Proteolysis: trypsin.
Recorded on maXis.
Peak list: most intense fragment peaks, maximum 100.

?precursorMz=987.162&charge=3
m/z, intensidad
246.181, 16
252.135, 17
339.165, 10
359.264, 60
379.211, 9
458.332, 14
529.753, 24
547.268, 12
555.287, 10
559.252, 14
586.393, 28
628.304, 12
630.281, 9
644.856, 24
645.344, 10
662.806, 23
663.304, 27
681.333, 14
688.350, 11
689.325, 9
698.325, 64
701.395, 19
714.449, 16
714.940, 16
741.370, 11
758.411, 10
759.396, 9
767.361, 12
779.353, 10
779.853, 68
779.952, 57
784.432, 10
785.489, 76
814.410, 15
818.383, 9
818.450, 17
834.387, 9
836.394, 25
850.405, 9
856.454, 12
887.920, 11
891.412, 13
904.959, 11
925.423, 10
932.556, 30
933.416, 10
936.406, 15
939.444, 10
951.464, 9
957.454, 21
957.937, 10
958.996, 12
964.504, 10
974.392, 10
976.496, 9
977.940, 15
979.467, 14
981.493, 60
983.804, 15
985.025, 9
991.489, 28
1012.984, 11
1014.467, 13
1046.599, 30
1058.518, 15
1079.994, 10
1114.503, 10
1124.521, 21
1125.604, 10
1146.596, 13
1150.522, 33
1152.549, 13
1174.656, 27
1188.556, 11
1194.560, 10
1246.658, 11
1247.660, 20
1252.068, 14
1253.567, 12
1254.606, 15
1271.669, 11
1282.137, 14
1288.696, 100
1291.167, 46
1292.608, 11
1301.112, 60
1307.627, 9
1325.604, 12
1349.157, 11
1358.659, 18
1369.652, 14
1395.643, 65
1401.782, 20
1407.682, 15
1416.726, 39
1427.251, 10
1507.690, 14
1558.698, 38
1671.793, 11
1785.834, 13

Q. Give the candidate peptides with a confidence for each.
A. DDIN[Deamidated]SAHSLGLEAAYINQNFAQQVLVK (confidence 85%)

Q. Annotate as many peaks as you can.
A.
mz,ion
246.181,y2
359.264,y3
458.332,y4
586.393,y5
644.856,y11^2
662.806,b13^2
663.304,b13^2 13C
689.325,b14-H2O^2
698.325,b14^2
701.395,y12^2
714.449,y6
779.853,b15^2
785.489,y7
818.450,y14^2
836.394,b16^2
932.556,y8
936.406,b9-H2O
957.454,b18^2
981.493,precursor-NH3^3
1014.467,b19^2
1046.599,y9
1114.503,b21-H2O^2
1124.521,b11
1174.656,y10
1253.567,b12
1271.669,y11-NH3
1288.696,y11
1292.608,b24-NH3^2
1301.112,b24^2
1349.157,b25-NH3^2
1395.643,b14
1401.782,y12
1558.698,b15
1671.793,b16
1785.834,b17

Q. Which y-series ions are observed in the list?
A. y2, y3, y4, y5, y6, y7, y8, y9, y10, y11, y12 and y14.

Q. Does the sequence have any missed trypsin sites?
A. Zero.

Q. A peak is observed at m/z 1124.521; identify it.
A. The ion at m/z 1124.521 is b11, corresponding to the first 11 residues (DDINSAHSLGL), charge 1+.